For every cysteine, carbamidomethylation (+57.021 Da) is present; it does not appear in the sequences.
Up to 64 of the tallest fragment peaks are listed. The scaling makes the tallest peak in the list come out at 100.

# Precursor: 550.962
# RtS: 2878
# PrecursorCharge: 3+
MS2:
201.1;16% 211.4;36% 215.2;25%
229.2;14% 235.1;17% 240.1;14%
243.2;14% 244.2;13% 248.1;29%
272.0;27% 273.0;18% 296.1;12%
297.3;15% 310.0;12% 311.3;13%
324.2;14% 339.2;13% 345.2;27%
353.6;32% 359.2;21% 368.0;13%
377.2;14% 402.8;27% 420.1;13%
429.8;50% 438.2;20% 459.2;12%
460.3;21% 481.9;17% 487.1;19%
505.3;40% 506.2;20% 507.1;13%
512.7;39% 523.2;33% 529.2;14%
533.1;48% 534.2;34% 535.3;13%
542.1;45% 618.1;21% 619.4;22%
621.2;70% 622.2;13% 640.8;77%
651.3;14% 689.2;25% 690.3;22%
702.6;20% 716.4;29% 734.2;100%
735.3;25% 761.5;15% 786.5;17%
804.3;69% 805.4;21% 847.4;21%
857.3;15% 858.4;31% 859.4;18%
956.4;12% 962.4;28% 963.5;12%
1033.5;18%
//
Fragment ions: y2 at 248.1 | y3 at 377.2 | y4 at 505.3 | y5 at 618.1 | y6 at 689.2 | y7 at 804.3 | y7++ at 402.8 | y8++ at 459.2 | y13+++ at 512.7 | b5 at 621.2 | b5++ at 311.3 | b6 at 734.2 | b7 at 847.4 | b8 at 962.4 | b8++ at 481.9 | b9 at 1033.5 | b12++ at 702.6 | a2 at 235.1 | b5 isotope at 622.2 | b6 isotope at 735.3 | y7 isotope at 805.4 | b8 isotope at 963.5
Rank 1: DFRSDLLDAIKETK
Match confidence: secure
Share of listed intensity explained: 41%
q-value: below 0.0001

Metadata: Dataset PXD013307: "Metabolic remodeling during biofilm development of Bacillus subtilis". Biological source: Bacillus subtilis subsp. subtilis NCIB 3610 = ATCC 6051 = DSM 10. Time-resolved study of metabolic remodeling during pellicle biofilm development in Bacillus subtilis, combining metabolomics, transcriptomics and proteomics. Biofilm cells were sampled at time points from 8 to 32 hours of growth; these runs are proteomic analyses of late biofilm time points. The sample: strain: NCIB 3610; material: pellicle biofilm cells; time: 32 h. Protease used: trypsin. Fragmentation technique: HCD. Fragment tolerance: 0.5 m/z.